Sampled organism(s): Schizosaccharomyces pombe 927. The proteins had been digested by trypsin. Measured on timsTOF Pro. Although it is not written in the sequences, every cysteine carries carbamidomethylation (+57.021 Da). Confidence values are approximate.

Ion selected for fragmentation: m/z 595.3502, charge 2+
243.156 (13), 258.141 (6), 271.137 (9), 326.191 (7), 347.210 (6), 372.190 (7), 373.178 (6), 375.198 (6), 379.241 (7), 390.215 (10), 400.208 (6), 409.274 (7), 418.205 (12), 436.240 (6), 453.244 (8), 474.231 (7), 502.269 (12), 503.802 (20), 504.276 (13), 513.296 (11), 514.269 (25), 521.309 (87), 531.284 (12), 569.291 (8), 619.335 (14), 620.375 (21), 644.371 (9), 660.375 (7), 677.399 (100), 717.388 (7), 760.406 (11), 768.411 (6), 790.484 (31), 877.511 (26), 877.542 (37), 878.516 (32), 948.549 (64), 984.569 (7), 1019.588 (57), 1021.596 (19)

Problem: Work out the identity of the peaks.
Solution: 521.31 [y4], 620.38 [y5], 677.40 [y6], 790.48 [y7], 877.51 [y8], 948.55 [y9], 1019.59 [y10], 513.30 [b6], 504.28 [y4-NH3], 660.38 [y6-NH3], 418.21 [internal GVNF]

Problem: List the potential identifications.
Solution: AVAASLGVNFLK
ID confidence: very strong, 99%
Close rivals: none found

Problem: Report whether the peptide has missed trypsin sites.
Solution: No missed sites.

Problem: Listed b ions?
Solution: b6.